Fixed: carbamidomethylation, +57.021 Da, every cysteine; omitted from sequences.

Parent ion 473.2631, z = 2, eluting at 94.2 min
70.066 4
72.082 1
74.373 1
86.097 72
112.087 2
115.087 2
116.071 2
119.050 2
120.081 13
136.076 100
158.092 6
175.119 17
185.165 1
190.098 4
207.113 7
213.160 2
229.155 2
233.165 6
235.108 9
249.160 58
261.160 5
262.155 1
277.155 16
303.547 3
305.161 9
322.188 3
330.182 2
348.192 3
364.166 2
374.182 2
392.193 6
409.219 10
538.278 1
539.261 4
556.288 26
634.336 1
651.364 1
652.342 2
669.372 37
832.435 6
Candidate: LYLFSFR (firm, 99%)
Modified residues: none
Chemical formula: C48H68N10O10
Monoisotopic mass: 944.5120 Da
Precursor mass error: -0.4 ppm
Share of listed intensity explained: 94%
Bonds covered: 6 of 6
Taxon: Staphylococcus aureus
Observed mass: 944.512 Da
Order taken from the database: none
Assignments:
m/z 86.097: Imm-L/I
m/z 112.087: Imm-R-NH3
m/z 120.081: Imm-F
m/z 136.076: Imm-Y
m/z 158.092: y1-NH3
m/z 175.119: y1
m/z 207.113: int FS-CO
m/z 233.165: int LF-CO
m/z 235.108: int FS
m/z 249.160: a2
m/z 261.160: int LF
m/z 277.155: b2
m/z 305.161: y2-NH3
m/z 322.188: y2
m/z 330.182: int LFS-H2O
m/z 348.192: int LFS
m/z 392.193: y3-NH3
m/z 409.219: y3
m/z 538.278: y4-H2O
m/z 539.261: y4-NH3
m/z 556.288: y4
m/z 651.364: y5-H2O
m/z 652.342: y5-NH3
m/z 669.372: y5
m/z 832.435: y6

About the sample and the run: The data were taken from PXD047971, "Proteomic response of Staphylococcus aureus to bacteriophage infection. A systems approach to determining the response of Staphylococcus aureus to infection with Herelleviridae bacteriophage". The analysed material came from Staphylococcus aureus. Sample conditions: strain: SA191REV (sequence type 239); material: cells; medium: LB. Enzymatic digestion was performed using trypsin. For these measurements the instrument was Q Exactive HF.